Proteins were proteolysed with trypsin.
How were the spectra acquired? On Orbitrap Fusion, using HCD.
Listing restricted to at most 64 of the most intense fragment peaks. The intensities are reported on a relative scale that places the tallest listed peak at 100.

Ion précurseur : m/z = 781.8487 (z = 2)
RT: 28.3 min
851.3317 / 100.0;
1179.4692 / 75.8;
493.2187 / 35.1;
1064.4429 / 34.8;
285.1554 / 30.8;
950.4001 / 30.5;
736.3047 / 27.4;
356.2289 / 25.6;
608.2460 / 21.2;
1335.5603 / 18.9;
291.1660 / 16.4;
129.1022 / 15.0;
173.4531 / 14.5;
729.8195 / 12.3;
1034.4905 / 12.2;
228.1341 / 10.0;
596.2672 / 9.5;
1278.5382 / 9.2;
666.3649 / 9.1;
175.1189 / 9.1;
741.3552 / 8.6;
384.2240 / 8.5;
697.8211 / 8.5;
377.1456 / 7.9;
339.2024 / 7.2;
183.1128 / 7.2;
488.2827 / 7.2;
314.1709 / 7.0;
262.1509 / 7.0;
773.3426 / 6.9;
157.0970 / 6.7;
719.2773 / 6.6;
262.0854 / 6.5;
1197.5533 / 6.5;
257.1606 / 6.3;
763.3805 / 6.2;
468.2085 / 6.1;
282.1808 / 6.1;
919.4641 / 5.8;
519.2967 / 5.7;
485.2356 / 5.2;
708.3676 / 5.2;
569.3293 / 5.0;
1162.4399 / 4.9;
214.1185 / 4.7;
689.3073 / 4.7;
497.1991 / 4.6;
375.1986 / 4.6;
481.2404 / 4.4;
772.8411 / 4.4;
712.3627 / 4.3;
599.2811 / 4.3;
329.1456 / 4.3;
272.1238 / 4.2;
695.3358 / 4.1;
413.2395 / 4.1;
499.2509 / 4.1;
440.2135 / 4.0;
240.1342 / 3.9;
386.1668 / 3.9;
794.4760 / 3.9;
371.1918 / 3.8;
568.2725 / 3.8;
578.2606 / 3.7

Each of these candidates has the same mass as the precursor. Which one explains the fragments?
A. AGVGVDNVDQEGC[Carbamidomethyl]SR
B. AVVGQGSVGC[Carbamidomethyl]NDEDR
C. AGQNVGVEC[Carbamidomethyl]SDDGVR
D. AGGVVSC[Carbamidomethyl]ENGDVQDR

Option A, AGVGVDNVDQEGC[Carbamidomethyl]SR.

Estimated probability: 0.99
Fragment assignments: 851.3317 (y7) | 1179.4692 (y10) | 1064.4429 (y9) | 285.1554 (b4) | 950.4001 (y8) | 736.3047 (y6) | 356.2289 (a5) | 608.2460 (y5) | 1335.5603 (y12) | 129.1022 (int(GV-CO)) | 228.1341 (b3) | 596.2672 (b7-NH3) | 1278.5382 (y11) | 175.1189 (y1) | 384.2240 (b5) | 262.1509 (y2) | 773.3426 (p-H2O²⁺ isotope) | 157.0970 (int(GV)) | 719.2773 (y6-NH3) | 257.1606 (a4) | 1162.4399 (y10-NH3) | 214.1185 (int(NV)) | 481.2404 (b6-H2O) | 772.8411 (p-H2O²⁺) | 712.3627 (b8) | 329.1456 (int(VDN)) | 272.1238 (int(GVD)) | 695.3358 (b8-NH3) | 499.2509 (b6) | 386.1668 (int(GVDN)) | 371.1918 (int(VGVD))